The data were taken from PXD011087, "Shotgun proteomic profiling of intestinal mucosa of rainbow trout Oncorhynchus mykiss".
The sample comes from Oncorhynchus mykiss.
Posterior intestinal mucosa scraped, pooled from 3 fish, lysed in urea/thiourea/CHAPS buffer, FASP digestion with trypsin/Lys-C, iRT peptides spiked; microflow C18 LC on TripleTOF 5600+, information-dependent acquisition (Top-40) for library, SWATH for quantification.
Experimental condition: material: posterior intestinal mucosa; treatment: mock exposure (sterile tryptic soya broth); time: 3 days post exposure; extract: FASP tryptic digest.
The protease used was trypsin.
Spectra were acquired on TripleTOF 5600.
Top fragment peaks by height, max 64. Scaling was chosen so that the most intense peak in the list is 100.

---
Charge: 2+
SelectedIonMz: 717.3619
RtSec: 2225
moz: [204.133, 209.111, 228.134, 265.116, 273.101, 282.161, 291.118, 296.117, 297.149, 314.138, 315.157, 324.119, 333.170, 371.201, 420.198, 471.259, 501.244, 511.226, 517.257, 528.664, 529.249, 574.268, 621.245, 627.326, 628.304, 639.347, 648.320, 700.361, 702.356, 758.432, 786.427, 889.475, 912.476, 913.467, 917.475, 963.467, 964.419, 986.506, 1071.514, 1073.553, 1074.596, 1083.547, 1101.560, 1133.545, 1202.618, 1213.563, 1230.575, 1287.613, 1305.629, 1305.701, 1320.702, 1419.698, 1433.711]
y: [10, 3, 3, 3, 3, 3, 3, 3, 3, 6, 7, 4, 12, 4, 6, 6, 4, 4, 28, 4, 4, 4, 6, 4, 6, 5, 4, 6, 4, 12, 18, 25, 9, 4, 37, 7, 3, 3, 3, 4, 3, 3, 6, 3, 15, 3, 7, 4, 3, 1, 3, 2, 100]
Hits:
* LSNRPAFMPSEGK (65%)
* ISNRPAFMPSEGK (35%)
Measured neutral mass: 1432.709 Da
Annotated peaks (top candidate): 204.133 y_2, 297.149 b_3-H2O, 333.170 y_3, 420.198 y_4, 471.259 b_4, 517.257 y_5, 639.347 b_6, 786.427 b_7, 917.475 b_8, 963.467 y_9, 1073.553 a_10, 1083.547 b_10-H2O, 1101.560 b_10, 1213.563 b_11-NH3, 1230.575 b_11, 1287.613 b_12, 1433.711 precursor